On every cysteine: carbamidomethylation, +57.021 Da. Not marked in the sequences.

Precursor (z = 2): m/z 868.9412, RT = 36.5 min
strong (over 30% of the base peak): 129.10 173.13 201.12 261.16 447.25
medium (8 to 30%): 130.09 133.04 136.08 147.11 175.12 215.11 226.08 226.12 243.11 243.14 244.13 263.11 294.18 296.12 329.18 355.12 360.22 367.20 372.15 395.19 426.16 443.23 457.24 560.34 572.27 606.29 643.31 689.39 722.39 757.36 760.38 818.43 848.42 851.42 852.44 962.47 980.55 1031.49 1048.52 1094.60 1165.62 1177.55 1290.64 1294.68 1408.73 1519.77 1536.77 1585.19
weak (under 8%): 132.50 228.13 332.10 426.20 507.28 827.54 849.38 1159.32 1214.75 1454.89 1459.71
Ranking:
1. TVQNEANKYQ(deam)ISVNK - confident
Modifications: deamidation on Q10 | Monoisotopic mass: 1735.8741 Da | Bonds covered: 14 of 14 | Source protein: Fibrinogen beta chain (FGB, P02675) | Protein positions: 360-374 | Precursor neutral mass: 1735.868 Da | Order not shown by the fragments: none
Fragment ions:
129.10	y1-H2O
130.09	y1-NH3
136.08	imm Y
147.11	y1
173.13	a2
201.12	b2
215.11	internal QN-CO
228.13	internal VQ
243.11	internal QN
243.14	y2-H2O
244.13	y2-NH3
261.16	y2
329.18	b3
360.22	y3
372.15	internal QNE
426.20	b4-NH3
443.23	b4
447.25	y4
560.34	y5
572.27	b5
643.31	b6
689.39	y6
757.36	b7
760.38	y13-NH3++
818.43	y14++
852.44	y7
980.55	y8
1031.49	b9-NH3
1048.52	b9
1094.60	y9
1165.62	y10
1177.55	b10
1290.64	b11
1294.68	y11
1408.73	y12
1459.71	b13-NH3
1536.77	y13

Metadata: Organism(s): Homo sapiens. Fragmentation | HCD.